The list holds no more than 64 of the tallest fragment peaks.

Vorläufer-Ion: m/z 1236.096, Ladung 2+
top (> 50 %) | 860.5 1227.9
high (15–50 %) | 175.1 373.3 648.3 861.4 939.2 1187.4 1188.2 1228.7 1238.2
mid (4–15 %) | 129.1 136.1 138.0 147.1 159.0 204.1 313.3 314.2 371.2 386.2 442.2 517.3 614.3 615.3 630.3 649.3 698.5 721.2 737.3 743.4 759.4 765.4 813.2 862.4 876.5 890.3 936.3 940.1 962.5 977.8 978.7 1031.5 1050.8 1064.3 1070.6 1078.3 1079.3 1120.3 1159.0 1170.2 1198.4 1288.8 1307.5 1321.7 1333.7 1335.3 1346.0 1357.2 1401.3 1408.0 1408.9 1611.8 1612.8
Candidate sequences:
- NRDVEETLLQVAQDPDCGDVVR - high, 90%
Modified residues: none
Chemical formula: C101H167N31O39S
Calculated monoisotopic mass: 2470.1758 Da
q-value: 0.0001
Protein match: Phosphatidate cytidylyltransferase, mitochondrial (Tamm41, Q3TUH1)
Taxon: Mus musculus
Peak annotations: {"860.5": "y8", "861.4": "y8 isotope", "648.3": "y6", "373.3": "y3", "175.1": "y1", "1170.2": "y21-H2O^2", "1611.8": "b14", "649.3": "y6 isotope", "386.2": "b3", "1070.6": "b9", "1612.8": "b14 isotope", "614.3": "b5", "1198.4": "b10", "743.4": "b6", "630.3": "y6-H2O"}

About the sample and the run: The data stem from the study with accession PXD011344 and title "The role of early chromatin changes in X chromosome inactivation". Origin (species): Mus musculus. Enzymatic digestion was performed using trypsin. Spectra were recorded on Orbitrap Fusion using HCD fragmentation. Fragment masses are of low resolution, good to about 0.5 m/z.